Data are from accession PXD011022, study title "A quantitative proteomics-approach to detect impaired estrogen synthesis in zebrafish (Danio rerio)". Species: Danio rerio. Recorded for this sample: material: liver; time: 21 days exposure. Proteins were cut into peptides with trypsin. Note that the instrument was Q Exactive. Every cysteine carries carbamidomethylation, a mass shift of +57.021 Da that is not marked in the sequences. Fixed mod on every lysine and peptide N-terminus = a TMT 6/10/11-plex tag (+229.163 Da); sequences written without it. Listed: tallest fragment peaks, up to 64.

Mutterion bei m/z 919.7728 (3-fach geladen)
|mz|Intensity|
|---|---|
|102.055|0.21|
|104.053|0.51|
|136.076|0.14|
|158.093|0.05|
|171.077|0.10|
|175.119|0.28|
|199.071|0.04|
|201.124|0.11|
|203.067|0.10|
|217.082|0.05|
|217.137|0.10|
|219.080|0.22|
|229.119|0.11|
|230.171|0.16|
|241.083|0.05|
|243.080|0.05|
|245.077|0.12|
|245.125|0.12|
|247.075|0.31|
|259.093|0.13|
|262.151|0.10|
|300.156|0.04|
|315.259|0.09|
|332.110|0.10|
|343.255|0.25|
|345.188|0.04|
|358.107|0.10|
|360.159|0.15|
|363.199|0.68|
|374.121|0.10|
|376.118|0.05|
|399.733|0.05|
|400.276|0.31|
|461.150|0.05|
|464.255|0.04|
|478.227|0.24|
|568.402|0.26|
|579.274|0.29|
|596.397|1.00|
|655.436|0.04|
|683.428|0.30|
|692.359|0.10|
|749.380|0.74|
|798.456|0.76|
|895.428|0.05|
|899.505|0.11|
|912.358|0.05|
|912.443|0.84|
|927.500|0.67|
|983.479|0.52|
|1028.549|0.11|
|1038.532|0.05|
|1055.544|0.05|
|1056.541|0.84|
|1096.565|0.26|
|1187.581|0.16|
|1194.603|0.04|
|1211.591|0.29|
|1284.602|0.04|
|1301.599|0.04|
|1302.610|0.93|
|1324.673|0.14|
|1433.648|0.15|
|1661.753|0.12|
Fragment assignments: y1 +R 175.119, y2 +S 262.151, y3 +T 363.199, y4 +D 478.227, y5 +T 579.274, y6 +L 692.359, y7 +G 749.380, y8 +Y 912.443, y9 +A 983.479, y10 +L 1096.565, y11 +D 1211.591, y12 +L 1324.673, b1 +L 343.255, b2 +G 400.276, b4 +PV 596.397, b5 +S 683.428, b6 +D 798.456, b7 +E 927.500, b8 +E 1056.541, b9 +M 1187.581, b10 +D 1302.610, b11 +M 1433.648, b13 +LD 1661.753, y1-17 158.093, y2-17 245.125, y3-18 345.188, b8-18 1038.532, b10-18 1284.602, a1 315.259, a4 568.402, a5 655.436, a7 899.505, a8 1028.549, int TD-18 199.071, int LD-28 201.124, int SD 203.067, int TD 217.082, int MD-28 219.080, int LD 229.119, int EE-18 241.083, int DE 245.077, int MD 247.075, int EE 259.093, int DLA 300.156, int SDE 332.110, int EMD-18 358.107, int DML 360.159, int DEE 374.121, int EMD 376.118, int SDEE 461.150, imm(E) 102.055, imm(M) 104.053, imm(Y) 136.076, intact tag 230.171
Ranked matches:
#1 LGPVSDEEMDMLDLAYGLTDTSR (confidence 0.99)
Mods: only the fixed ones | Chemical formula: C114[13C]4H190N27[15N]O43S2 | Share of listed intensity explained: 96% | Bond coverage: 21 of 22 | Protein's organism: Danio rerio | Measured neutral mass: 2756.297 Da | Residues whose order the peaks leave open: P3-V4